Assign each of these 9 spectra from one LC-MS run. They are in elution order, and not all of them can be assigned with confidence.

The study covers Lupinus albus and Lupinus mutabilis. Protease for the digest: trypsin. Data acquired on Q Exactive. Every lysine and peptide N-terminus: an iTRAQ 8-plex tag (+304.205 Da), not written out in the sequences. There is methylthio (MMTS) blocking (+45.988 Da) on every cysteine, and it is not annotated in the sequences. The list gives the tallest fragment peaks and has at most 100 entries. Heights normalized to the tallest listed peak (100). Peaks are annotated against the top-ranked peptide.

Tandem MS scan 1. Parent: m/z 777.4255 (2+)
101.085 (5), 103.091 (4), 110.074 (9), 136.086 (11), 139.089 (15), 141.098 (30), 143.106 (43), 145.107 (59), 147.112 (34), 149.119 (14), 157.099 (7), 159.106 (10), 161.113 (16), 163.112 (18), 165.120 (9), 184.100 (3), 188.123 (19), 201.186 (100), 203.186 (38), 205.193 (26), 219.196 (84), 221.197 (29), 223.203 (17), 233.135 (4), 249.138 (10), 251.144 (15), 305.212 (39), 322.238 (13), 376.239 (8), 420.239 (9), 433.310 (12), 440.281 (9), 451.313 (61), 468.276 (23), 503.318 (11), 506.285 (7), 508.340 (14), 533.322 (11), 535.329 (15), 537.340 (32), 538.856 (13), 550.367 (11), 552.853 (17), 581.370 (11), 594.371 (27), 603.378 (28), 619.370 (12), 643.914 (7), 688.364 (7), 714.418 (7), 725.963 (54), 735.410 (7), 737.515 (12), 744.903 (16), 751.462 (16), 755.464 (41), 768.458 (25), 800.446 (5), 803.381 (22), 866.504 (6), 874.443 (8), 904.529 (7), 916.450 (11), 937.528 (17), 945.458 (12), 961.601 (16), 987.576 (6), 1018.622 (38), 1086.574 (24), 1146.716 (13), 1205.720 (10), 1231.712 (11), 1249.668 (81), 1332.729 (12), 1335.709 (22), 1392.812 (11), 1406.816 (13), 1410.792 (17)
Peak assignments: [(305.212, "cleaved tag"), (376.239, "y5++"), (433.310, "y1-H2O"), (440.281, "a1"), (451.313, "y1"), (468.276, "b1"), (508.340, "y2"), (688.364, "b3"), (751.462, "y5"), (803.381, "b4"), (866.504, "y6"), (945.458, "b6"), (1086.574, "y8")]
Proposed peptide: YGYN[Deamidated]AATGK
Estimated confidence: leaning

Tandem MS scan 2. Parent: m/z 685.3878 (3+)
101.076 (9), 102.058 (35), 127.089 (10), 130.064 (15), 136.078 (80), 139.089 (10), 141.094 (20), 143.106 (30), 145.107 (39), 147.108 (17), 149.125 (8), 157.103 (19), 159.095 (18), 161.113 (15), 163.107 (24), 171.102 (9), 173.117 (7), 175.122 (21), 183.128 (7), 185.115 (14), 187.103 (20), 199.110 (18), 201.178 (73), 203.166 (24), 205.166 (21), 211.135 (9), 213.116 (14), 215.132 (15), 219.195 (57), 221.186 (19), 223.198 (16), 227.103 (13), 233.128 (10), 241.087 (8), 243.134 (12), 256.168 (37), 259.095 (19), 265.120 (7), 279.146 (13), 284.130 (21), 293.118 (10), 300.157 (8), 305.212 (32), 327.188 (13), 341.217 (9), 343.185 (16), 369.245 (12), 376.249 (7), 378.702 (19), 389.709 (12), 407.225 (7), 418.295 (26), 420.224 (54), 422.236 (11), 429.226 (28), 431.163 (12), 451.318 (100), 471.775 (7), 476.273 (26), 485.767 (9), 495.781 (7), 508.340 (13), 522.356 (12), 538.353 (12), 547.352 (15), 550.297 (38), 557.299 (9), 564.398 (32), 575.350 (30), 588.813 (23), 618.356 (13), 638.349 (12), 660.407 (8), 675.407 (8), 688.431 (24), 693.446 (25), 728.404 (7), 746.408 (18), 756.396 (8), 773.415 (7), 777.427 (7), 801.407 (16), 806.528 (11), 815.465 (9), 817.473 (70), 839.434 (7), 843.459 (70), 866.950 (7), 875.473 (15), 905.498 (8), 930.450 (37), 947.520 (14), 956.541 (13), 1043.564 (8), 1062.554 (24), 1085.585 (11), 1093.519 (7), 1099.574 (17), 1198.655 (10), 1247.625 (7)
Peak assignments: [(305.212, "cleaved tag"), (451.318, "y1"), (476.273, "b2"), (547.352, "a3"), (564.398, "y2"), (575.350, "b3"), (688.431, "b4"), (693.446, "y3"), (806.528, "y4"), (817.473, "b5"), (1043.564, "b7"), (1247.625, "b9")]
Proposed peptide: GNVLEPEGM[Oxidation]IEIK via the M+1 peak
Estimated confidence: confident
PTMs: oxidation on M9 | Stretches of unproven order: G1-N2, P6-E7, G8-M9

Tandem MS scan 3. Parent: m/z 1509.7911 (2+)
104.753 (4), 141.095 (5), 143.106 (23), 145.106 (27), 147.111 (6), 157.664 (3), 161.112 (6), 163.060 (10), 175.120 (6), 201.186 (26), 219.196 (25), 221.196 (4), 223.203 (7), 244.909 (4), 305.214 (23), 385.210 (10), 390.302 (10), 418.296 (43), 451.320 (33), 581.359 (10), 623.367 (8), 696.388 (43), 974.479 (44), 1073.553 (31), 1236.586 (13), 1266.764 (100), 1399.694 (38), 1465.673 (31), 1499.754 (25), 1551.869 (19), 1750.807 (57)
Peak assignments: [(305.214, "cleaved tag"), (390.302, "a1"), (418.296, "b1"), (451.320, "y1"), (581.359, "b2"), (623.367, "y3"), (696.388, "b3"), (974.479, "b5"), (1073.553, "b6"), (1465.673, "b9"), (1750.807, "b12")]
Proposed peptide: IYDYDVYNDLGDPDKGDK via the M+1 peak
Estimated confidence: confident
PTMs: only the fixed ones | Stretches of unproven order: Y4-D5, Y7-D9, L10-D12, P13-K15, G16-D17

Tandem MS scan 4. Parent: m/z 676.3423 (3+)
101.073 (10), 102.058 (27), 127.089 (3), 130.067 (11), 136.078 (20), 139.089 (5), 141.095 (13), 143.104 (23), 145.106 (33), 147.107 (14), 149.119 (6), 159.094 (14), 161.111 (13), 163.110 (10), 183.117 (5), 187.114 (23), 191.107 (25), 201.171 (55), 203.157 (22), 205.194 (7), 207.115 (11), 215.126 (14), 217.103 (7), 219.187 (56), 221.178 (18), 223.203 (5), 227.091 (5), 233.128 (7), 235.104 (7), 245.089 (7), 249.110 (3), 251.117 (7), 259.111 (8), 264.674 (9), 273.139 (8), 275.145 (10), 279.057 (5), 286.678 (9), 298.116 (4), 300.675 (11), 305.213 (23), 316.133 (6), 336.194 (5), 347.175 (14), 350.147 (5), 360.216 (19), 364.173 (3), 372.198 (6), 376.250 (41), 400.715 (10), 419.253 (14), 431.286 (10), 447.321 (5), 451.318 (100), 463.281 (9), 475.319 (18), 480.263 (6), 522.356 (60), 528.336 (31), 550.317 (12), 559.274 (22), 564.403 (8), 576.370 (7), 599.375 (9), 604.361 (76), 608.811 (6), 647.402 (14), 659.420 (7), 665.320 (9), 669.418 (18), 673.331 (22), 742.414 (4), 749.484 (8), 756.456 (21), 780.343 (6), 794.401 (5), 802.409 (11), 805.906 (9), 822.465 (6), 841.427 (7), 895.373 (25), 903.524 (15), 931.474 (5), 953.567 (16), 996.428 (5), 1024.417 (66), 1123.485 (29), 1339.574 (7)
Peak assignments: [(305.213, "cleaved tag"), (419.253, "b1"), (451.318, "y1"), (522.356, "y2"), (665.320, "b3"), (669.418, "y3"), (756.456, "y4"), (780.343, "b4"), (895.373, "b5"), (903.524, "y5"), (996.428, "a6"), (1024.417, "b6"), (1123.485, "b7"), (1339.574, "b9-H2O")]
Proposed peptide: NMDDDEVFSFAK via the M+1 peak
Estimated confidence: confident
PTMs: only the fixed ones | Stretches of unproven order: M2-D3

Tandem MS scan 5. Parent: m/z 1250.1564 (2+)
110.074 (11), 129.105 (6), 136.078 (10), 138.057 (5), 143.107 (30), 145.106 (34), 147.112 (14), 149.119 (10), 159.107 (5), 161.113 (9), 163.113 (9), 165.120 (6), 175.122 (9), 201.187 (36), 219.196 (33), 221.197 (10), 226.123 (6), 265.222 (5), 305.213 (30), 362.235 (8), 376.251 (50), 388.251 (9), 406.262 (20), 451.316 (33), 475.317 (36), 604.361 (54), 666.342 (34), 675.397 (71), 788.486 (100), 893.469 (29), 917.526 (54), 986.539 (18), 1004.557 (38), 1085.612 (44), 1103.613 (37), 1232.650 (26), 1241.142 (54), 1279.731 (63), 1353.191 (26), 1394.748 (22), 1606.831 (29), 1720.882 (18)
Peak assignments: [(305.213, "cleaved tag"), (406.262, "b1"), (451.316, "y1"), (666.342, "b3"), (893.469, "b5"), (1241.142, "precursor-H2O++"), (1279.731, "y8"), (1394.748, "y9"), (1606.831, "y11"), (1720.882, "y12")]
Proposed peptide: TMEINPDN[Deamidated]GIMEELRK
Estimated confidence: fairly confident
PTMs: deamidation on N8 | Stretches of unproven order: M2-E3, P6-D7, G9-R15

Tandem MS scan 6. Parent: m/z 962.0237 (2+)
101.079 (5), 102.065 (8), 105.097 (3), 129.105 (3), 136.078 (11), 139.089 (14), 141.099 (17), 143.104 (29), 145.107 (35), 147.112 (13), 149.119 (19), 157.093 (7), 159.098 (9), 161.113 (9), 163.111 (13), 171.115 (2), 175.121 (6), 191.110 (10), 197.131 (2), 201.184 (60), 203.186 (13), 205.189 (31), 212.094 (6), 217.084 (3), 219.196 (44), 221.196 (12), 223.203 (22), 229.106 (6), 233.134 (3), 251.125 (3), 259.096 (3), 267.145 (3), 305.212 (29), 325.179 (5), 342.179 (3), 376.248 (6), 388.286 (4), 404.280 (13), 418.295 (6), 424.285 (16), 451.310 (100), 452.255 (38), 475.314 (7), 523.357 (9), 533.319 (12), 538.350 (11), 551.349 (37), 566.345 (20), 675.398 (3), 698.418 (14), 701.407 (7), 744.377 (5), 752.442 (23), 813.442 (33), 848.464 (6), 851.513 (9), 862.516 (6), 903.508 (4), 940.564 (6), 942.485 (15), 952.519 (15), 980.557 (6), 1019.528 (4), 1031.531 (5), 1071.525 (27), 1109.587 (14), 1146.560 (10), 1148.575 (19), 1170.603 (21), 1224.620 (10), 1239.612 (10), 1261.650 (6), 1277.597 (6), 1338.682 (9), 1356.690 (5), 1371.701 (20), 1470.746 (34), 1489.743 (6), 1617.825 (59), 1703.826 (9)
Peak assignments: [(305.212, "cleaved tag"), (424.285, "a1"), (451.310, "y1"), (523.357, "a2"), (551.349, "b2"), (566.345, "y2"), (698.418, "b3"), (752.442, "y4"), (813.442, "b4"), (851.513, "y5"), (942.485, "b5"), (952.519, "precursor-H2O++"), (980.557, "y6"), (1071.525, "b6"), (1109.587, "y7"), (1170.603, "b7"), (1224.620, "y8"), (1239.612, "b8-H2O"), (1338.682, "b9-H2O"), (1356.690, "b9"), (1371.701, "y9"), (1470.746, "y10")]
Proposed peptide: FVFN[Deamidated]EEVSVDK via the M+1 peak
Estimated confidence: fairly confident
PTMs: deamidation on N4 | Stretches of unproven order: S8-V9

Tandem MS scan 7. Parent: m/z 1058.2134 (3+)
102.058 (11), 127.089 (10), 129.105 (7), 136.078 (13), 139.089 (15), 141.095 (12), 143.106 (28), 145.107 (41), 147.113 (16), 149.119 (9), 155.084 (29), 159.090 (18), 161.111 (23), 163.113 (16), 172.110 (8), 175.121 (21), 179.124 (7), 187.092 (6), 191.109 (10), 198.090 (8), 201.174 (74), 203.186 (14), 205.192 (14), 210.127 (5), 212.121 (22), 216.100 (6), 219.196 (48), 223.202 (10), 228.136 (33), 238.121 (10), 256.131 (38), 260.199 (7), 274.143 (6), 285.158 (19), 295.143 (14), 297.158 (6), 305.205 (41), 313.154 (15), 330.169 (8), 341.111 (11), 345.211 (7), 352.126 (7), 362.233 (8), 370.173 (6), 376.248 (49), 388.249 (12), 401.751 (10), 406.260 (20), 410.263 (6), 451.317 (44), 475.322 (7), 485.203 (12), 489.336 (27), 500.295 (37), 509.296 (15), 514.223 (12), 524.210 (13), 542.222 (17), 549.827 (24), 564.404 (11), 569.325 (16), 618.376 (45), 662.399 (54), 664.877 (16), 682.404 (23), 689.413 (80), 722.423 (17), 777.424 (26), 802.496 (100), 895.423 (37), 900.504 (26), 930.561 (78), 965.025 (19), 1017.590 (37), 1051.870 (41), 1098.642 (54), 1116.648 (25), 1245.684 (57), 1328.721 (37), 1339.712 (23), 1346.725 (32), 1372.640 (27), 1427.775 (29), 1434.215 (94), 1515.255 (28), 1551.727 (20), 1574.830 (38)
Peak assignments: [(136.078, "Imm-Y"), (175.121, "y1"), (406.260, "b1"), (569.325, "b2"), (662.399, "y6"), (682.404, "b3"), (722.423, "b7++"), (777.424, "y7"), (900.504, "b10++"), (965.025, "b11++"), (1051.870, "precursor-H2O+++"), (1372.640, "y12")]
Proposed peptide: TYIAEKEIQDETYSDDGVALFR via the M+1 peak
Estimated confidence: fairly confident
PTMs: only the fixed ones | Stretches of unproven order: A4-E7, I8-D10, T12-D15, G17-F21

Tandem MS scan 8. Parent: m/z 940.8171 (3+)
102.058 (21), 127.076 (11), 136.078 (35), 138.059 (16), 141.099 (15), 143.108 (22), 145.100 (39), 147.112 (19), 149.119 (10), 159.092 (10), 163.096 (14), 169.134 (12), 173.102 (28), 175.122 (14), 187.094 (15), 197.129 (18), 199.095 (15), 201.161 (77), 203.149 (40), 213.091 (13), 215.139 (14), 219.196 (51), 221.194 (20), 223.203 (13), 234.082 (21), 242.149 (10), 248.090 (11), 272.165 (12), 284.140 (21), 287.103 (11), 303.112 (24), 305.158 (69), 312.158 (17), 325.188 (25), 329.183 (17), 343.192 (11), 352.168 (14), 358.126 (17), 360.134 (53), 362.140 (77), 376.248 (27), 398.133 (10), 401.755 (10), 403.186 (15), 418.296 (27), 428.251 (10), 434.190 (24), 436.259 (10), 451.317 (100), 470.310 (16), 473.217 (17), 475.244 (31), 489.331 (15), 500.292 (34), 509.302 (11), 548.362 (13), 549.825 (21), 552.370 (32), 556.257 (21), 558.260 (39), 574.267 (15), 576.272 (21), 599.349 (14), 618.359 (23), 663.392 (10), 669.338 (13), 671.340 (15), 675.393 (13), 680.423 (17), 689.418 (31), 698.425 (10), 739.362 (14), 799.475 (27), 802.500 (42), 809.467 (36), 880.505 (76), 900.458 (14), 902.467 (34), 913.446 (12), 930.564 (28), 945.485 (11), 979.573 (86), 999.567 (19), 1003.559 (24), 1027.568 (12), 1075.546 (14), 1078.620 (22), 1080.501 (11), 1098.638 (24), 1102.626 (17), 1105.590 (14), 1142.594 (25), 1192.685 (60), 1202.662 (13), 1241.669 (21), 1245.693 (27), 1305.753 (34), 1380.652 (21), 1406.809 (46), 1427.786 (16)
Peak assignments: [(175.122, "y1"), (436.259, "b1"), (470.310, "y4"), (599.349, "y5"), (698.425, "y6"), (799.475, "y7"), (1027.568, "y9"), (1142.594, "y10"), (1241.669, "y11"), (1380.652, "b10")]
Proposed peptide: MLDDGSLTENPVVDEVTVEPVVR via the M+3 peak
Estimated confidence: tentative
Runners-up: MLDDGSLTEN[Deamidated]PVVDEVTVEPVVR via the M+2 peak [doubtful]

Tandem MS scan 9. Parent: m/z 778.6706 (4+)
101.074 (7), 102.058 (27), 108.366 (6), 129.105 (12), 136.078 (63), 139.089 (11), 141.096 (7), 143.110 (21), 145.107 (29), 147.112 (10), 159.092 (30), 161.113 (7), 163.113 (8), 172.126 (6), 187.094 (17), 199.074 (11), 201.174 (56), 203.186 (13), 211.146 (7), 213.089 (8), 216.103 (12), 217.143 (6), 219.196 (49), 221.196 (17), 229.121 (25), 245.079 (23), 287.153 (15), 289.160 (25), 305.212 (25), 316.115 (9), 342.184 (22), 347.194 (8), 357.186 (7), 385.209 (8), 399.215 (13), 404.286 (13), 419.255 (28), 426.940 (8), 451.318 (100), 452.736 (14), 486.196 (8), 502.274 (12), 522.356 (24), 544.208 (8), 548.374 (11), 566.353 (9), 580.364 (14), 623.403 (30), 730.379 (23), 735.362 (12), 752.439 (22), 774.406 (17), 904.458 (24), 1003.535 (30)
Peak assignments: [(305.212, "cleaved tag"), (316.115, "internal DEA"), (419.255, "b1"), (451.318, "y1"), (522.356, "y2"), (623.403, "y3"), (752.439, "y4"), (1003.535, "b6")]
Proposed peptide: NLDQEVLDEVIVVSSDEAVETAK via the M+1 peak
Estimated confidence: fairly confident
PTMs: only the fixed ones | Stretches of unproven order: L2-V6, L7-V19